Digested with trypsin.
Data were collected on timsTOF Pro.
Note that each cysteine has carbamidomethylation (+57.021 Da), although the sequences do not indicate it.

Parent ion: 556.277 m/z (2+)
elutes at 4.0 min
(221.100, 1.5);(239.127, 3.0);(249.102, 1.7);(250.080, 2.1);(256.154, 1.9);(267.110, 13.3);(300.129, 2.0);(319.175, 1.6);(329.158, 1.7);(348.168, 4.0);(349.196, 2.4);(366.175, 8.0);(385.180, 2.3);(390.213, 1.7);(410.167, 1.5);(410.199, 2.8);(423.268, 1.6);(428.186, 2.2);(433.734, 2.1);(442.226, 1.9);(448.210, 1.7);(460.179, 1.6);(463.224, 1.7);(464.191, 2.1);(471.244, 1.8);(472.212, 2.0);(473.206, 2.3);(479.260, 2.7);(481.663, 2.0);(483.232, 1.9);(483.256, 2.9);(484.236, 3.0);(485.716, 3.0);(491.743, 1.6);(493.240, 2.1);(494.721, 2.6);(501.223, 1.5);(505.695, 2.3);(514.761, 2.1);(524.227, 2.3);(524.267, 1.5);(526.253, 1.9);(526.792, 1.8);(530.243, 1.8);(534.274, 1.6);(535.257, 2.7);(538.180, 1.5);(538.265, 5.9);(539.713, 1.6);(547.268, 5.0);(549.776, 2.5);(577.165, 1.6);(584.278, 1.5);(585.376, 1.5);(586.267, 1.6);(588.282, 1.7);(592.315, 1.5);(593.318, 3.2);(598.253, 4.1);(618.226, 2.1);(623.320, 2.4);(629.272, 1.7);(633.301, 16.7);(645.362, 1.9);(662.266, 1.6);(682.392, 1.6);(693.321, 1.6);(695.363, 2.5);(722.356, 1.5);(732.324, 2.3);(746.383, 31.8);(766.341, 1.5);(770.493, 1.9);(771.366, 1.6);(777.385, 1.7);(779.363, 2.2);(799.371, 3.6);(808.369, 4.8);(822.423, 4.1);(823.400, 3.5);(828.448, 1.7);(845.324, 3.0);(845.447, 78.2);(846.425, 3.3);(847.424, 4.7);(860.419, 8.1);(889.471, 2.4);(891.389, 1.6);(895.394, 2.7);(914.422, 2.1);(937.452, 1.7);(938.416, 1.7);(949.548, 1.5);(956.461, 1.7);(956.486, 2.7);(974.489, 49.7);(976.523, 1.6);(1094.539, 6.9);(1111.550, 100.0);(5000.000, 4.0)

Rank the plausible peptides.
HEVLNETNR 0.99

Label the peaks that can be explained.
  249.102 b2-H2O
  267.110 b2
  348.168 b3-H2O
  366.175 b3
  390.213 y3
  479.260 b4
  547.268 p-H2O 2+
  633.301 y5
  722.356 b6
  746.383 y6
  823.400 b7
  845.447 y7
  937.452 b8
  956.486 y8-H2O
  974.489 y8
  1111.550 p